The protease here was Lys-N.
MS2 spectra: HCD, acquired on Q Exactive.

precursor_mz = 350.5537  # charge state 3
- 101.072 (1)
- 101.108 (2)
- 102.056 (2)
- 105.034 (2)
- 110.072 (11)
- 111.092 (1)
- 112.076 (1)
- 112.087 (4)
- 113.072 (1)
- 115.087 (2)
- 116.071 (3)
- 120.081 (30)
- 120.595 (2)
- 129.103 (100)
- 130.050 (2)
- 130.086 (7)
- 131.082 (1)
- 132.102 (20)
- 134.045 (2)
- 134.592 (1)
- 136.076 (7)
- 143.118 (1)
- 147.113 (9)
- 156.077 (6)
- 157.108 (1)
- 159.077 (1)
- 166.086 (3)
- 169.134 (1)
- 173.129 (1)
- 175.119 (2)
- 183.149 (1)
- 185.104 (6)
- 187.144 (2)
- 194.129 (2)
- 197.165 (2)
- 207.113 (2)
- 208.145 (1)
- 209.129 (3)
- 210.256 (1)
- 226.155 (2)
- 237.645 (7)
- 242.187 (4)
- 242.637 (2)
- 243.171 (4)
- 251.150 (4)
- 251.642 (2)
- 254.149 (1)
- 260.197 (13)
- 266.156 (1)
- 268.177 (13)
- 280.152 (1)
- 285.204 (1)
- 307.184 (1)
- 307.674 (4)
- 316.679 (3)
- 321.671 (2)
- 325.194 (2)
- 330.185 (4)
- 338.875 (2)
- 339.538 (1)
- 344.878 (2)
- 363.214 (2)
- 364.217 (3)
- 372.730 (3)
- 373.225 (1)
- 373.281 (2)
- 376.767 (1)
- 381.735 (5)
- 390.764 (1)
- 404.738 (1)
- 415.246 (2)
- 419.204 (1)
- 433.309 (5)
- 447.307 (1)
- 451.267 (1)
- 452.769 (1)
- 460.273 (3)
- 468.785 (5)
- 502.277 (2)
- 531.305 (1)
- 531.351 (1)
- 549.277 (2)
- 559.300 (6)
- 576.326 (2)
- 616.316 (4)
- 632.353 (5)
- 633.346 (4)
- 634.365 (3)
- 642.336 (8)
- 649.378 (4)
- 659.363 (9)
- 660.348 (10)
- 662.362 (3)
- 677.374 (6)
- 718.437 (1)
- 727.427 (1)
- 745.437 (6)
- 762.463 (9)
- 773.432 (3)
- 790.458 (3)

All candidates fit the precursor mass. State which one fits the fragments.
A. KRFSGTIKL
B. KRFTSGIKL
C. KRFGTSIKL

Candidate A. Compare the matched b and y ions: 9 for A, 7 for B and 7 for C.

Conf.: high
Matched peaks: 120.081: Imm-F; 132.102: y1; 260.197: y2; 268.177: b2-NH3; 660.348: b6-NH3; 762.463: a7; 659.363: b6-H2O; 559.300: b5-NH3; 677.374: b6; 243.171: y2-NH3; 330.185: b6-H2O++; 242.187: y2-H2O; 251.150: b4-H2O++; 649.378: a6; 112.087: Imm-R-NH3; 790.458: b7; 773.432: b7-NH3; 187.144: y3++; 373.281: y3; 344.878: precursor-NH3+++; 251.642: b4-NH3++; 101.108: a1; 415.246: b3-NH3; 576.326: b5; 502.277: b4-NH3; 280.152: b5-NH3++; 285.204: b2; 451.267: b8-NH3++; 134.592: b2-NH3++; 531.351: y5; 452.769: y8-NH3++